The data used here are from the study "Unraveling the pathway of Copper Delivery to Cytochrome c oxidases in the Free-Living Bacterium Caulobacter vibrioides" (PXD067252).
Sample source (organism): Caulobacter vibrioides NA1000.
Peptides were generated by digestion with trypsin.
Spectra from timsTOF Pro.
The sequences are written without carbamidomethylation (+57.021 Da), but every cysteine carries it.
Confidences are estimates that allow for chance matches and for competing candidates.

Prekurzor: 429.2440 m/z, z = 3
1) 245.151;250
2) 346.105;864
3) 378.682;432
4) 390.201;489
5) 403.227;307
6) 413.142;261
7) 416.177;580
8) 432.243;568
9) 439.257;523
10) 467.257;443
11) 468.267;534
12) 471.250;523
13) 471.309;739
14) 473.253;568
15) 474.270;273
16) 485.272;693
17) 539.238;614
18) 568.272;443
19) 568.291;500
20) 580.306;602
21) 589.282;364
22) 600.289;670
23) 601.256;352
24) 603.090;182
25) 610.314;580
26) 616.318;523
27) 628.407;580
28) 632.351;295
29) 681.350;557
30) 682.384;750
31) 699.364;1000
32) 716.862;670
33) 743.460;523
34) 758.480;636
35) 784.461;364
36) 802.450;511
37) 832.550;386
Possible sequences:
* AGDKIDVIMVPK (probable)
Modifications: none
Intensity explained: 19%
Bond coverage: 4 of 11
Protein's organism: Caulobacter vibrioides
Precursor neutral mass: 1284.710 Da
Marked peaks:
699.364 b7
485.272 b5
600.289 b6
681.350 b7-H2O
467.257 b5-H2O
474.270 y4